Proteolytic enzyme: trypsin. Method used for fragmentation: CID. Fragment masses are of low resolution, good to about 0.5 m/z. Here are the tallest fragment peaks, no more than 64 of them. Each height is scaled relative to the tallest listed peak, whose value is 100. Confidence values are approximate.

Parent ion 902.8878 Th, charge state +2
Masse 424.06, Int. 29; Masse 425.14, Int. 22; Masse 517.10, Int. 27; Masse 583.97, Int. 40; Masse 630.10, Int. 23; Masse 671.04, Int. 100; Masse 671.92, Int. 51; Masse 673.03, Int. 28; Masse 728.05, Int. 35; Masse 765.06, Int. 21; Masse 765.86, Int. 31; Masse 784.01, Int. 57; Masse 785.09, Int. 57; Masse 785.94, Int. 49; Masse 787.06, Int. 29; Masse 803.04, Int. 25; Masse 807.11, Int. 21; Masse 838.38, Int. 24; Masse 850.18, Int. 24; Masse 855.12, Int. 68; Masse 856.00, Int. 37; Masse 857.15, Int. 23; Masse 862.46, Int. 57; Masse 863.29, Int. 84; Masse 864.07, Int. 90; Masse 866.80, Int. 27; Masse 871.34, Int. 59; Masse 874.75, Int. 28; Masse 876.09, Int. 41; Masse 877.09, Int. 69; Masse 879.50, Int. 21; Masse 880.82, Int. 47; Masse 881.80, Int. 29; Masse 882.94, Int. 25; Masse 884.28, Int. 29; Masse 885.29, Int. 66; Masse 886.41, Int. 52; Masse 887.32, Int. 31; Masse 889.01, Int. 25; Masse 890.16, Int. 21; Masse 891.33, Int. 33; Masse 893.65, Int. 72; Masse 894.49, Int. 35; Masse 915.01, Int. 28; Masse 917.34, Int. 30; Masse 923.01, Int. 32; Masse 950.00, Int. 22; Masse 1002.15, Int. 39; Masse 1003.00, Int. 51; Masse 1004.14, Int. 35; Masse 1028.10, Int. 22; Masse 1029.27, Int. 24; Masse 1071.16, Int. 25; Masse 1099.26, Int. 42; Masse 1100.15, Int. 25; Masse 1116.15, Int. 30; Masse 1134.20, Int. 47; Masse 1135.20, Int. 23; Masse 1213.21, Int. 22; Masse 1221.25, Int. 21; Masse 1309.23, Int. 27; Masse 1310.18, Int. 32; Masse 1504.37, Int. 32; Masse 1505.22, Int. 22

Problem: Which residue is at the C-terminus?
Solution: Arginine (R)

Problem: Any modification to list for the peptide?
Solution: Yep: oxidation on M13 and oxidation on M14.

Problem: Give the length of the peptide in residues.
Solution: Number of residues: 16.

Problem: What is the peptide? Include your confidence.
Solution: GAFGYGSYFALSM[+15.9949]M[+15.9949]DR
Match confidence: 0.99

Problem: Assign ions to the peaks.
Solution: {"y5": 671.04, "parent-H2O²⁺": 893.65, "y7": 855.12, "y6": 784.01, "b8-H2O": 785.09, "y5+i": 671.92, "b11": 1134.20, "y4": 583.97, "y8": 1002.15, "y7+i": 856.00, "y11": 1309.23, "b8": 803.04, "b11+i": 1135.20, "y13²⁺": 765.06, "b12": 1221.25}

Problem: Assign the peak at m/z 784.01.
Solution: Assignment for m/z 784.01: y6, i.e. the last 6 residues (LSMMDR), charge 1+.